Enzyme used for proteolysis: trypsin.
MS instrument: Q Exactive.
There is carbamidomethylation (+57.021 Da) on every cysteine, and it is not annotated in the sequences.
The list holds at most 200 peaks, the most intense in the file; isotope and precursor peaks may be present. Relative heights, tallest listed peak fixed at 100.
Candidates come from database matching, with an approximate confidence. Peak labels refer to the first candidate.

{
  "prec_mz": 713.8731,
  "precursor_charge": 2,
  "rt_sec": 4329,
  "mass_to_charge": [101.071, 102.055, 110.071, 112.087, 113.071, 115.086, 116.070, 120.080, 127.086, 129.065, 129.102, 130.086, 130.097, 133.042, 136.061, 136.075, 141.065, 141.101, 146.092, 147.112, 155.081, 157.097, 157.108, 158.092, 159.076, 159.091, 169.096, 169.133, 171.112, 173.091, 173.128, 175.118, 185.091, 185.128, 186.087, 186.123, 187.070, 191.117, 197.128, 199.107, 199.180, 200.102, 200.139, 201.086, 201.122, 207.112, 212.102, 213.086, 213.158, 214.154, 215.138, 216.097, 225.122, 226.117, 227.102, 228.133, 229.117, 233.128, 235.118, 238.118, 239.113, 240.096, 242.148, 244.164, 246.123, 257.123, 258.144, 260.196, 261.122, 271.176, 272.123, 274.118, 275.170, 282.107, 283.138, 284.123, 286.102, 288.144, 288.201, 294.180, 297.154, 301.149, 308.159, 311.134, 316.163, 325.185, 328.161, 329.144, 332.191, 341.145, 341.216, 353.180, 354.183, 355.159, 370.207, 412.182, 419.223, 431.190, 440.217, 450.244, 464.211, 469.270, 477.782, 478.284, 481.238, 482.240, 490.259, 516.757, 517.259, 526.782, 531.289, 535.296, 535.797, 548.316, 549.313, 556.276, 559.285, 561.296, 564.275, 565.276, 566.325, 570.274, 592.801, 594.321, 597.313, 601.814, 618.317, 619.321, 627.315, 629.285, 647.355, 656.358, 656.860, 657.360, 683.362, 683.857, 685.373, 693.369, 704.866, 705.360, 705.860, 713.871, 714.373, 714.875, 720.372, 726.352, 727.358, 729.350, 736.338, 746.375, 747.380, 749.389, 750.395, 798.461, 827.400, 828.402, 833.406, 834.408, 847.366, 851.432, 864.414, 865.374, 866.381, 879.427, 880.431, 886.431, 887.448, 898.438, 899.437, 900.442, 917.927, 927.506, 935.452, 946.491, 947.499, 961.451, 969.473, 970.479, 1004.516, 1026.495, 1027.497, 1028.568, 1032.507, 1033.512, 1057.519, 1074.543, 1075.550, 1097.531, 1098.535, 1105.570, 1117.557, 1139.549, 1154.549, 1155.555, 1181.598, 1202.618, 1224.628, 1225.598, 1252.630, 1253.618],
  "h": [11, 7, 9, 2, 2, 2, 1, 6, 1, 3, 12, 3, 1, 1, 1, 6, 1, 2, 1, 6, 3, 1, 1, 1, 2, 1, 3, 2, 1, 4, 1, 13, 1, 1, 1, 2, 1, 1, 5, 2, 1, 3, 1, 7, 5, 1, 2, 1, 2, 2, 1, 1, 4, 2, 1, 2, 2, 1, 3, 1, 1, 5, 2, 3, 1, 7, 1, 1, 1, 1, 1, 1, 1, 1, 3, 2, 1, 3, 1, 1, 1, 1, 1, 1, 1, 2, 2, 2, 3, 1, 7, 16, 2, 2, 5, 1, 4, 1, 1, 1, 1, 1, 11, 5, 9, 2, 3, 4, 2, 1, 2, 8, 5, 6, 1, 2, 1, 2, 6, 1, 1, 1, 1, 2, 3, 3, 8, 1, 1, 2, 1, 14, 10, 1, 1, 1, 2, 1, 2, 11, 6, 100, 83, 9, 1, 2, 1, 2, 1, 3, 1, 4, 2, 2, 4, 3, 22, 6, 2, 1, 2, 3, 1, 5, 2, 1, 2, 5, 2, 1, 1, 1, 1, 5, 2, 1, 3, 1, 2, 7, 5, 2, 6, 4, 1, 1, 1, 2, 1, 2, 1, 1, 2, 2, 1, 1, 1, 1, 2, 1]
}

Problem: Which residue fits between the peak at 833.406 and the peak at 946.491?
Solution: The peaks are 113.085 apart, matching leucine or isoleucine (L/I) with residue mass 113.084.

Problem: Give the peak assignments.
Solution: 147.112 = y1 +K, 275.170 = y3 +GA, 332.191 = y4 +G, 419.223 = y5 +S, 490.259 = y6 +A, 561.296 = y7 +A, 618.317 = y8 +G, 746.375 = y9 +Q, 833.406 = y10 +S, 946.491 = y11 +I, 1074.543 = y12 +Q, 225.122 = b2 +(-17.03)-QL, 353.180 = b3 +Q, 481.238 = b4 +Q, 594.321 = b5 +I, 129.102 = y1-H2O, 130.086 = y1-NH3, 200.139 = y2-H2O, 201.122 = y2-NH3, 258.144 = y3-NH3, 301.149 = y8-NH3(2+), 729.350 = y9-NH3, 1057.519 = y12-NH3, 592.801 = y13-H2O(2+), 207.112 = b2-H2O, 464.211 = b4-NH3, 197.128 = a2, 325.185 = a3, 566.325 = a5, 186.087 = int. GGA, 200.102 = int. GAA, 216.097 = int. ASG, 257.123 = int. QGA, 328.161 = int. QGAA, 370.207 = int. LQQ, 101.071 = Q immonium, 354.183 = b3 13C, 482.240 = b4 13C, 619.321 = y8 13C, 747.380 = y9 13C, 834.408 = y10 13C, 947.499 = y11 13C, 1075.550 = y12 13C

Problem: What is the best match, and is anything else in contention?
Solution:
* (-17.03)-QLQQISQGAASGGAK [fairly confident]
Probable second peptide in the scan: HPAPFADELEPADGKPYER/3 at m/z 713.68, with 175.118 = y1, 235.118 = b2, 564.275 = y4, 736.338 = b7, 749.389 = y6, 864.414 = y7, 865.374 = b8, 935.452 = y8, 1032.507 = y9